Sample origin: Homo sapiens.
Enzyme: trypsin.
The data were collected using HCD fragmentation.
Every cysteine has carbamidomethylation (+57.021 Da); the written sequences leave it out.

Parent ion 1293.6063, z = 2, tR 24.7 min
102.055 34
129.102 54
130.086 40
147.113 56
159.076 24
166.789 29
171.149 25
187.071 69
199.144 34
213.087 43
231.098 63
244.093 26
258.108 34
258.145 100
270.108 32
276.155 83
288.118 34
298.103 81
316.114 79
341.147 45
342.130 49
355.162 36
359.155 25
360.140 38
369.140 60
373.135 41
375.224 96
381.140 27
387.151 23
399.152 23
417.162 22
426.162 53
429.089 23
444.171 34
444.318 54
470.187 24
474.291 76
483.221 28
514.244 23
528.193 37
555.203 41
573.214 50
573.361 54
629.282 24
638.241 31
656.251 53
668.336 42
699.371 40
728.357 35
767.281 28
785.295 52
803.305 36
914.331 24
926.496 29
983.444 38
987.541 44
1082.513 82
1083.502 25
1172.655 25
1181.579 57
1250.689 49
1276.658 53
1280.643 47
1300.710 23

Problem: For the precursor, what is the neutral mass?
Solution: 2585.198 Da; that is (m/z − 1.00728) times 2.

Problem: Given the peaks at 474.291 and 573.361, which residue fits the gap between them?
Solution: The spacing comes out at 99.070. That corresponds to valine (V), residue mass 99.068.

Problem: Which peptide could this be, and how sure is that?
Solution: EADAGETEEPGAEGAGKGEEVVVVEK (confidence 0.99)

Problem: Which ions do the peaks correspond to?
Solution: 147.113 is y1, 276.155 is y2, 375.224 is y3, 474.291 is y4, 573.361 is y5, 987.541 is y9, 1172.655 is y11, 1300.710 is y13, 316.114 is b3, 387.151 is b4, 444.171 is b5, 573.214 is b6, 803.305 is b8, 129.102 is y1-18, 130.086 is y1-17, 258.145 is y2-18, 298.103 is b3-18, 369.140 is b4-18, 426.162 is b5-18, 555.203 is b6-18, 656.251 is b7-18, 785.295 is b8-18, 914.331 is b9-18, 102.055 is a1, 288.118 is a3, 359.155 is a4, 159.076 is int(AD-28), 171.149 is int(VV-28), 187.071 is int(AD), 199.144 is int(VV), 213.087 is int(ET-18), 231.098 is int(ET), 244.093 is int(DAG), 258.108 is int(ADA), 342.130 is int(ETE-18), 355.162 is int(EPGA), 360.140 is int(ETE), 373.135 is int(DAGE), 417.162 is int(GETE), 483.221 is int(PGAEGA)

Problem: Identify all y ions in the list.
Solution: y1, y2, y3, y4, y5, y9, y11 and y13.

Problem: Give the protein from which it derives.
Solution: Apolipoprotein B receptor (APOBR, Q0VD83), residues 230 to 255.

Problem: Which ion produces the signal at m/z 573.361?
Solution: The peak at m/z 573.361 is assigned to y5, which represents the last 5 residues (VVVEK), charge 1+.

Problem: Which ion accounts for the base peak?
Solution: The ion observed at m/z 258.145 is y2-18. It represents the last 2 residues (EK), charge 1+ after loss of water.